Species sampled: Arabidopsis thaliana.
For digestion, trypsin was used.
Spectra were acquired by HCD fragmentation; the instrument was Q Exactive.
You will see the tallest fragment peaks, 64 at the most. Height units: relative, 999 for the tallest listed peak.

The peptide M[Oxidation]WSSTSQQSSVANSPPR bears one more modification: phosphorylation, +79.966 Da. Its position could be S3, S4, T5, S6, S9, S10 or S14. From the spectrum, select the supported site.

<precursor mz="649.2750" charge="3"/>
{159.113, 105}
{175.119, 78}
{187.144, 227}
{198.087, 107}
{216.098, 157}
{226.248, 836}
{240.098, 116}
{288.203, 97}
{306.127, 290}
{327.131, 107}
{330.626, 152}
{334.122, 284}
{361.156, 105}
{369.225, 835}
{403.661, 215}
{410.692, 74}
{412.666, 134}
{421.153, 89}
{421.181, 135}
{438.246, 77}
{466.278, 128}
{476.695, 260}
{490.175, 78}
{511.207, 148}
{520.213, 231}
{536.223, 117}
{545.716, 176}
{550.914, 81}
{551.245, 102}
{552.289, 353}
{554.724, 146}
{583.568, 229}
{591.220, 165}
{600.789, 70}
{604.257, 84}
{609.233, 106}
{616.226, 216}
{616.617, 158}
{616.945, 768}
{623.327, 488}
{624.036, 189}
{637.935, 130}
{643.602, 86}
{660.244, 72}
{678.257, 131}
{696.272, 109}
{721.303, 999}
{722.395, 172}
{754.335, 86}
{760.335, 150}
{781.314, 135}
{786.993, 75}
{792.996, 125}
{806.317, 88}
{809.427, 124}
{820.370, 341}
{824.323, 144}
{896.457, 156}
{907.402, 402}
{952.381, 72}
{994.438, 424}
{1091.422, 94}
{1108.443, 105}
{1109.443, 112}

S14, not S10, is consistent with y4 at 536.223, y6 at 721.303 and y7 at 820.370. It is S14, and not S9, that fits y6 at 721.303, y7 at 820.370 and y8 at 907.402. Checked against y6 at 721.303, y8 at 907.402 and y9 at 994.438: S14 fits, no fit for S6. S14 carries the modification: M[Oxidation]WSSTSQQSSVANS[Phospho]PPR.

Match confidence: very strong, 99%
Fragment annotation: y6 = 721.303, y3 = 369.225, y6-H3PO4 = 623.327, y9 = 994.438, y8 = 907.402, y5-H3PO4 = 552.289, y7 = 820.370, a2 = 306.127, b2 = 334.122, y7-H3PO4 = 722.395, b5-H2O = 591.220, precursor-H3PO4+++ = 616.617, int. SQ = 216.098, y9-H3PO4 = 896.457, b7 = 824.323, b6-H2O = 678.257, y8-H3PO4 = 809.427, y4 = 536.223, b10-H2O M+1 = 1109.443, b6 = 696.272, int. SQ-H2O = 198.087, b5 = 609.233, y6++ = 361.156, b10-H2O = 1108.443, b3 = 421.153, b7-H2O = 806.317, y14-H2O++ = 754.335, precursor-NH3+++ = 643.602, b4-H2O = 490.175, y1 = 175.119, y4-H3PO4 = 438.246, y7++ = 410.692, b8 = 952.381